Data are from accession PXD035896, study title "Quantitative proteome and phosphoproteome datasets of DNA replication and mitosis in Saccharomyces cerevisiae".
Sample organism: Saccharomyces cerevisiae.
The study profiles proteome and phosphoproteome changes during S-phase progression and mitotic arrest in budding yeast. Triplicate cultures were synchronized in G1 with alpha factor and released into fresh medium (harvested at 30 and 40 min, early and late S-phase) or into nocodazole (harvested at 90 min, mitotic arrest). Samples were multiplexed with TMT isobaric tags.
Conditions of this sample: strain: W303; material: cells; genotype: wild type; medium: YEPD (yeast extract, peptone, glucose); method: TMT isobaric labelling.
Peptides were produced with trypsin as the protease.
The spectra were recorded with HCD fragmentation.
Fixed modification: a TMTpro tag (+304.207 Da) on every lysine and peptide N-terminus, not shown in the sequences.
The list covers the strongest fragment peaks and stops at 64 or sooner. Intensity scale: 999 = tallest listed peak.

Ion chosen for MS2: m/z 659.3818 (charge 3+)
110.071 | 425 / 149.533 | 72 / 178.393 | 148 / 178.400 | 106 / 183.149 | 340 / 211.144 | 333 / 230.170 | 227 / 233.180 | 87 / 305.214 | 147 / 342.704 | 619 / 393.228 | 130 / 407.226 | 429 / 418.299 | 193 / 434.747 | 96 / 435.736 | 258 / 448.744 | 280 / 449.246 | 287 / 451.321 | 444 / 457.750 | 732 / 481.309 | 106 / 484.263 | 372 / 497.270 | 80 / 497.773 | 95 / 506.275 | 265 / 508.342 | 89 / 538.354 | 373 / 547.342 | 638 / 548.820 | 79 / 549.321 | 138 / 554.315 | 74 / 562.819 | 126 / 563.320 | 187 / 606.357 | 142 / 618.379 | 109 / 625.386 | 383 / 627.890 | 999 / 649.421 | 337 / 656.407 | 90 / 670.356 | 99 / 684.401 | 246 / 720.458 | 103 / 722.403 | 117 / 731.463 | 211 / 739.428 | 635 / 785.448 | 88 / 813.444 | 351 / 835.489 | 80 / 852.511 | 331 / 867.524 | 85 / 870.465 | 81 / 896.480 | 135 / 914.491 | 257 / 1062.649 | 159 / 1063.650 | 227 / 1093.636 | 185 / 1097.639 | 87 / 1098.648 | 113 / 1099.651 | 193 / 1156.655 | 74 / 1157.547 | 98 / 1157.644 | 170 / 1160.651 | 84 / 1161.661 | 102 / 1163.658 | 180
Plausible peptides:
#1 IEHETPLLNSSK 0.99
Mods: only the fixed ones | Mass error: +0.0 ppm | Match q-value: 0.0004 | Protein's organism: Saccharomyces cerevisiae
Annotated peaks: H immonium (110.071), internal PL-CO (183.149), internal PL (211.144), tag ion (305.214), b3 2+ (342.704), b4 2+ (407.226), b1 (418.299), b5-H2O 2+ (448.744), b5-H2O 2+ iso1 (449.246), y1 (451.321), b5 2+ (457.750), b6-H2O 2+ (497.270), b6-H2O 2+ iso1 (497.773), b6 2+ (506.275), y2 (538.354), b2 (547.342), b7 2+ (562.819), y3 (625.386), a3 (656.407), b3 (684.401), y4-NH3 (722.403), y4 (739.428), a4 (785.448), b4 (813.444), y5-NH3 (835.489), y5 (852.511), b5-H2O (896.480), b5 (914.491), y7 (1062.649)